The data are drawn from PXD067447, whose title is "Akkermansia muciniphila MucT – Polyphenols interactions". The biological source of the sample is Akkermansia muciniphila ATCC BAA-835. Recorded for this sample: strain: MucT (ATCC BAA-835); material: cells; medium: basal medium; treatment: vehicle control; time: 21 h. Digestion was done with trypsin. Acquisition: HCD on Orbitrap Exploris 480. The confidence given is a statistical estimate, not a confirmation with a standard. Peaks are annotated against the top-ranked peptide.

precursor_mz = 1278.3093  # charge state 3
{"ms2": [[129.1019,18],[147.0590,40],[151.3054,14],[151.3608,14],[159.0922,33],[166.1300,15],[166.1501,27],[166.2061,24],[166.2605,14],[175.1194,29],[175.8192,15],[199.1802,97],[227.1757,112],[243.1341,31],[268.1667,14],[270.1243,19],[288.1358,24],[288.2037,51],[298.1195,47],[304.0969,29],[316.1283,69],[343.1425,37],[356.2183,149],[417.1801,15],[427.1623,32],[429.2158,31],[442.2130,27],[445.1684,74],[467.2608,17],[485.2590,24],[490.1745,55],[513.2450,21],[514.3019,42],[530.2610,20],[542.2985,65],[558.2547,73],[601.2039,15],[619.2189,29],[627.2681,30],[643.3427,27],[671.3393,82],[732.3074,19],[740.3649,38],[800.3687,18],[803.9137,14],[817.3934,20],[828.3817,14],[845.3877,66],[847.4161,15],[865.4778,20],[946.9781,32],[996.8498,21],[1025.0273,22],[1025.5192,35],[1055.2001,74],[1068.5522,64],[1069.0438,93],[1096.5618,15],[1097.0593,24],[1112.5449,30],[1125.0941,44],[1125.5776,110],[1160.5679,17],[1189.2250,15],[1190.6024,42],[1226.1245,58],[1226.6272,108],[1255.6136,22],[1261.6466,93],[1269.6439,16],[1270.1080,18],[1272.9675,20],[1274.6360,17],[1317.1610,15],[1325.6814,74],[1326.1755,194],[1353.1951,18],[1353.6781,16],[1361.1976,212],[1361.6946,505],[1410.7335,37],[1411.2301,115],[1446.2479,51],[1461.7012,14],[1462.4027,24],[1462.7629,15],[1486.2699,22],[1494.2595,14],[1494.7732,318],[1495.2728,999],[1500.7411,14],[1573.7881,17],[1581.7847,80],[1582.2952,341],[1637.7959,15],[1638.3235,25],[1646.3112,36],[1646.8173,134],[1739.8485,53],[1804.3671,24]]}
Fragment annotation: {"y1": 175.1194, "y2": 288.2037, "y7": 865.4778, "y9": 1125.5776, "y13(2+)": 803.9137, "y16(2+)": 946.9781, "y18(2+)": 1025.0273, "y19(2+)": 1068.5522, "y20(2+)": 1125.0941, "y21(2+)": 1190.6024, "y22(2+)": 1226.1245, "y23(2+)": 1261.6466, "y24(2+)": 1325.6814, "y25(2+)": 1361.1976, "y26(2+)": 1410.7335, "y27(2+)": 1446.2479, "y28(2+)": 1494.7732, "y29(2+)": 1581.7847, "y30(2+)": 1646.3112, "b2": 227.1757, "b3": 356.2183, "b4": 542.2985, "b5": 671.3393, "b6": 845.3877, "b9": 1112.5449, "y24-NH3(2+)": 1317.1610, "y28-NH3(2+)": 1486.2699, "y30-NH3(2+)": 1637.7959, "a2": 199.1802, "a4": 514.3019, "a5": 643.3427, "a6": 817.3934, "internal PAV": 268.1667, "internal C[Propionamide]PA": 343.1425, "internal IEW": 429.2158, "internal C[Propionamide]PAV": 442.2130, "internal PAVAQ": 467.2608, "internal WEC[Propionamide]": 490.1745, "internal IEWE": 558.2547, "internal EWEC[Propionamide]": 619.2189, "immonium W": 159.0922, "y22(2+) isotope": 1226.6272, "y24(2+) isotope": 1326.1755, "y25(2+) isotope": 1361.6946, "y26(2+) isotope": 1411.2301, "y28(2+) isotope": 1495.2728, "y30(2+) isotope": 1646.8173}
First choice: IIEWEC[Propionamide]PAVAQAAMISGVAQSPIRDMEAYTLELR - probable, 90%
From protein: Malate dehydrogenase (Oxaloacetate-decarboxylating) (NADP(+)) (Amuc_2106, B2UPN7)
Residues: 385-418
Species: Akkermansia muciniphila
Observed mass: 3831.906 Da